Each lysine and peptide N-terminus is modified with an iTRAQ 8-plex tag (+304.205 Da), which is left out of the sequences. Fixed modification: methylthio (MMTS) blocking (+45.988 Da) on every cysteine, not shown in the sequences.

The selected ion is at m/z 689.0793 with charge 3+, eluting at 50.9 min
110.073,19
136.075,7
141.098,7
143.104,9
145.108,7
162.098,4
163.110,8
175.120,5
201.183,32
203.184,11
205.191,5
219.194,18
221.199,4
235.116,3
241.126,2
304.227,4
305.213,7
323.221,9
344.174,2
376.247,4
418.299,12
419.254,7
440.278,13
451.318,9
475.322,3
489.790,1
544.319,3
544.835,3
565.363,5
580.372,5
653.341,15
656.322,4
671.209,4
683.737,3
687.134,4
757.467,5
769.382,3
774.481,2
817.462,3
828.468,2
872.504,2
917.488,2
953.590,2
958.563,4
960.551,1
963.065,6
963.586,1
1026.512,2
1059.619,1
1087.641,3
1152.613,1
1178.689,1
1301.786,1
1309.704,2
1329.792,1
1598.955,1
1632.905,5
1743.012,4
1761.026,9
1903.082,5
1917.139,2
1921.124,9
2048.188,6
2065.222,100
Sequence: LREAIAELEREK - good
Formula: C76[13C]14H157N25[15N]2O27; Calculated monoisotopic mass: 2064.2153 Da; Mass error: +0.4 ppm; Bonds covered: 7 of 11; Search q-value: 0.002; Protein: Plectin (PLEC, Q15149); Protein's organism: Homo sapiens; Order taken from the database: R2-A4, A6-E7, L8-E9
Peak annotations:
cleaved tag: 305.213
b1: 418.299
y1: 451.318
y5++: 489.790
b7++: 544.319
y2: 580.372
b4: 774.481
b7: 1087.641
y7: 1178.689
a9: 1301.786
b9: 1329.792
p: 2065.222

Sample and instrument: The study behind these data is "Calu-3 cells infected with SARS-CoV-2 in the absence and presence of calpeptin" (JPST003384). The biological material was derived from Homo sapiens. Recorded for this sample: strain: Calu-3; material: cells. The proteins underwent trypsin digestion. Instrument of acquisition: TripleTOF 5600.